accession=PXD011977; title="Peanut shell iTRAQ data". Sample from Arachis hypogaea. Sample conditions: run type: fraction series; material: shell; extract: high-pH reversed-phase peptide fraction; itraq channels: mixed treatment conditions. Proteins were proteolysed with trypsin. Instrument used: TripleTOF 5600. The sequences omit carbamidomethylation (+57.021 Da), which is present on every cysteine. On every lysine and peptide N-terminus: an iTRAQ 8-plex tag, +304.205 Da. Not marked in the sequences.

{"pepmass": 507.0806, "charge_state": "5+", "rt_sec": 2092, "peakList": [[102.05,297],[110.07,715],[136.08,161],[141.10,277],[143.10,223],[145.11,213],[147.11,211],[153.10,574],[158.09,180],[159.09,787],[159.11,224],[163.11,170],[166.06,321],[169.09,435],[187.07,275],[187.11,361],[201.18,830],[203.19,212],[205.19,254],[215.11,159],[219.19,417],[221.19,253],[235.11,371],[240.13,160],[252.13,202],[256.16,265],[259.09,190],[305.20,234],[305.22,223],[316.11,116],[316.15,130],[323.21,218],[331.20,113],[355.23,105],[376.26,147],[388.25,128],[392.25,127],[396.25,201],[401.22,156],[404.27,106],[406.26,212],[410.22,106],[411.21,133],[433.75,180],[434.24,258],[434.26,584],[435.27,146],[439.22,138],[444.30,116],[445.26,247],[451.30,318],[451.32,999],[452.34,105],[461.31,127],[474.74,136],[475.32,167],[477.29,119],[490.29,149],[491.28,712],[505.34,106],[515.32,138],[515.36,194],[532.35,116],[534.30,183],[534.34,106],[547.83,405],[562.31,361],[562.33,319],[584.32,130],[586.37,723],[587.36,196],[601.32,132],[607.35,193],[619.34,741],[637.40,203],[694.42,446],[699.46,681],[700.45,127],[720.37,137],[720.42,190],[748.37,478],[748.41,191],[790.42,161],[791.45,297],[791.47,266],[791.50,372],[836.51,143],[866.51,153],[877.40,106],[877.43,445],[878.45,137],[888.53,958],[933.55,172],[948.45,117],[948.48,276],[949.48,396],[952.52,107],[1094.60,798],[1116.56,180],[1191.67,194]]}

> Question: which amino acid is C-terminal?
K (lysine).

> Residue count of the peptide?
19 residues long.

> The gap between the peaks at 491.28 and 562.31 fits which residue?
Spacing 71.03 -> alanine (A), residue mass 71.04.

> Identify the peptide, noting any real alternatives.
EGAGEEAVSVELPAPPGWK (prob. 0.99)

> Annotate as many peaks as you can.
159.09  immonium W
252.13  internal PPG
396.25  y4++
406.26  a1
434.26  b1
451.32  y1
491.28  b2
562.31  b3
601.32  b4-H2O
619.34  b4
637.40  y2
694.42  y3
748.37  b5
791.47  y4
877.43  b6
888.53  y5
948.45  b7
1116.56  b9-H2O

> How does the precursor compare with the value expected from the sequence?
The calculated value is m/z 507.0779, and the resulting error is +5.4 ppm.

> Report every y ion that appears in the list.
y1, y2, y3, y4 and y5.